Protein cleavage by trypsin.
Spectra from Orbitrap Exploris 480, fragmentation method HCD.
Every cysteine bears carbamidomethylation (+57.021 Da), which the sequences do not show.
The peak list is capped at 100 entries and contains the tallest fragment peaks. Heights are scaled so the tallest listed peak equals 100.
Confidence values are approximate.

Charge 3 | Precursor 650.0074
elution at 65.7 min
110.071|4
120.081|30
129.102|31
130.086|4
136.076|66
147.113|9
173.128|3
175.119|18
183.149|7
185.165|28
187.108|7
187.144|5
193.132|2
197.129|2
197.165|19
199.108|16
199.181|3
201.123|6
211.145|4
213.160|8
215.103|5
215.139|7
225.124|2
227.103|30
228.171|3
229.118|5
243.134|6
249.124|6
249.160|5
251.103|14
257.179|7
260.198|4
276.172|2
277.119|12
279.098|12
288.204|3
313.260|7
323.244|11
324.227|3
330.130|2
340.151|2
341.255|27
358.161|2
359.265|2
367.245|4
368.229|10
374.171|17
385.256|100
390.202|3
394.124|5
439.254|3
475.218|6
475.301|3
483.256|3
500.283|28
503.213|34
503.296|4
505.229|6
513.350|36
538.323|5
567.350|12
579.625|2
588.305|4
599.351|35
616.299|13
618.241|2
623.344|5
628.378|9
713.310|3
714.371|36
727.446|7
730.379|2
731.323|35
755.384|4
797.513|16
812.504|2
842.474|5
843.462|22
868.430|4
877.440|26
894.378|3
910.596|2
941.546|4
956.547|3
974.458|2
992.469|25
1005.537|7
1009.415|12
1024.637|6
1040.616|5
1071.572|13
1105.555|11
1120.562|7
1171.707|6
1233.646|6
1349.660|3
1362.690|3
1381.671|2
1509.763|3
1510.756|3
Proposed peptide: KVIPEFELDYDVDPIR (confidence 0.99)
Theoretical neutral mass: 1946.9989 Da
Error: +0.7 ppm
Matched intensity: 70%
Cleavages seen: 11 of 15
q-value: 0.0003
Assigned peaks: y1 +R = 175.119, y2 +I = 288.204, y3 +P = 385.256, y3^2 = 193.132, y4 +D = 500.283, y5 +V = 599.351, y7 +YD = 877.440, y8 +D = 992.469, y9 +L = 1105.555, y11 +FE = 1381.671, b2 +KV = 228.171, b3 +I = 341.255, b5 +PE = 567.350, b7 +FE = 843.462, b8 +L = 956.547, b9 +D = 1071.572, b11 +YD = 1349.660, y3-H2O = 367.245, y3-NH3 = 368.229, y4-NH3 = 483.256, y8-H2O = 974.458, b2-NH3 = 211.145, b3-H2O = 323.244, b3-NH3 = 324.227, a3 = 313.260, int VI-CO = 185.165, int DV-CO = 187.108, int PE-CO = 199.108, int LD-CO = 201.123, int VI = 213.160, int DV = 215.103, int EL-CO = 215.139, int EL-H2O = 225.124, int PE = 227.103, int LD = 229.118, int EL = 243.134, int EF-CO = 249.124, int DY-CO = 251.103, int EF = 277.119, int DY = 279.098, int DVD = 330.130, int ELD-H2O = 340.151, int ELD = 358.161, int PEF = 374.171, int FEL = 390.202, int DYD = 394.124, int VIPE = 439.254, int PEFE = 503.213, int FELD = 505.229, int PEFEL = 616.299, int PEFELD = 731.323, imm F = 120.081, imm Y = 136.076